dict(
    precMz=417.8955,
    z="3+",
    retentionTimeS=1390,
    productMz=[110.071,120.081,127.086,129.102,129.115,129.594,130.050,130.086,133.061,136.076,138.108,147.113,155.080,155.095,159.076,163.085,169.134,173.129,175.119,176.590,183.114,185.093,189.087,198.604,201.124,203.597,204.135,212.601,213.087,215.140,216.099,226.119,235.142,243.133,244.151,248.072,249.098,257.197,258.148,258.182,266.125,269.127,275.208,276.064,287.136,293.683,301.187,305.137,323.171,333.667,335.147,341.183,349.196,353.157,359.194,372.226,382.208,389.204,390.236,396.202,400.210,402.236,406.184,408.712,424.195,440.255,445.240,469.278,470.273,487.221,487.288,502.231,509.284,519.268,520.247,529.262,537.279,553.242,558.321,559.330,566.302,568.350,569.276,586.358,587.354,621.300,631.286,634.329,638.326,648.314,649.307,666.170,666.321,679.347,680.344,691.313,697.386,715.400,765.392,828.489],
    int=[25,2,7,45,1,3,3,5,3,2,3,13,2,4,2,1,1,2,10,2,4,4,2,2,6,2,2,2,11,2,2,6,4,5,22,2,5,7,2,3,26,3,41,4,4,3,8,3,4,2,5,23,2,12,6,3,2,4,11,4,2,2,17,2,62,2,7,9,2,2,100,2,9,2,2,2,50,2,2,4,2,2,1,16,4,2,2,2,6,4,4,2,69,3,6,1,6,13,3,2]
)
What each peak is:
147.113	y1
275.208	y2
138.108	y2^2
390.236	y3
487.288	y4
244.151	y4^2
586.358	y5
293.683	y5^2
715.400	y6
828.489	y7
266.125	b2
353.157	b3
424.195	b4
212.601	b4^2
537.279	b5
666.321	b6
333.667	b6^2
765.392	b7
129.102	y1-18
130.086	y1-17
257.197	y2-18
258.182	y2-17
129.594	y2-17^2
372.226	y3-18
469.278	y4-18
235.142	y4-18^2
568.350	y5-18
697.386	y6-18
349.196	y6-18^2
249.098	b2-17
335.147	b3-18
406.184	b4-18
203.597	b4-18^2
519.268	b5-18
648.314	b6-18
396.202	a4
509.284	a5
638.326	a6
159.076	int(SA)
185.093	int(PD-28)
213.087	int(PD)
215.140	int(IE-28)
216.099	int(QS)
243.133	int(IE)
269.127	int(QSA-18)
287.136	int(QSA)
341.183	int(PDK)
110.071	Imm-H
Possible identities:
  HQSAIEVPDKK	99%
Elemental formula: C54H90N16O18
Error: +2.2 ppm
Matched intensity: 81%
Bonds covered: 9 of 10
From protein: Death-associated protein 1 homolog (dap, Q9I9N1)
Organism: Danio rerio
Precursor neutral mass: 1250.665 Da
Order not fixed by the main ion series: H1-Q2

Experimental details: Derived from Danio rerio. Peptides were produced with trypsin as the protease. Peptides were fragmented with HCD and the spectra were recorded on Orbitrap Exploris 480.